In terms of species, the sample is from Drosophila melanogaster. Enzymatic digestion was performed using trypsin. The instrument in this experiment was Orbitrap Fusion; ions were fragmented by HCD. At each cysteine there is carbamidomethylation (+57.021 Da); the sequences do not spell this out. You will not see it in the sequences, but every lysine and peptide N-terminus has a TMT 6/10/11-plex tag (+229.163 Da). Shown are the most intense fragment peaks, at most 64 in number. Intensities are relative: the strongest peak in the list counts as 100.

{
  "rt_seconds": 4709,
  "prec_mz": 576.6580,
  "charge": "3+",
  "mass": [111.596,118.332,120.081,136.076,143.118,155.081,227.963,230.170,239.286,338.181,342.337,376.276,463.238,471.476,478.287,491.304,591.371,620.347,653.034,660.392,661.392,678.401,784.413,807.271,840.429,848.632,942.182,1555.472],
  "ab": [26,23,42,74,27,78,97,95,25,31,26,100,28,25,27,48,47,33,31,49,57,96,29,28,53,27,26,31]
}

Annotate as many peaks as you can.
- 376.276: y1 +K
- 491.304: y2 +D
- 620.347: y3 +E
- 840.429: y5 +GY
- 478.287: b2 +TF
- 591.371: b3 +L
- 678.401: b4 +S
- 660.392: b4-H2O
- 155.081: internal PG
- 120.081: F immonium
- 136.076: Y immonium
- 230.170: whole tag

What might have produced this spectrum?
#1 TFLSIPGYEDK	99%

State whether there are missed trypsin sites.
None were missed.

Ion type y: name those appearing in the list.
y1, y2, y3 and y5.

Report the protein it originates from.
Valine--tRNA ligase (ValRS, A0A0B4KF06), residues 293 to 303 (not unique: other genes encoding it, 1).

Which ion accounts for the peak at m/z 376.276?
m/z 376.276 is due to y1, that is, the last residue (K), charge 1+.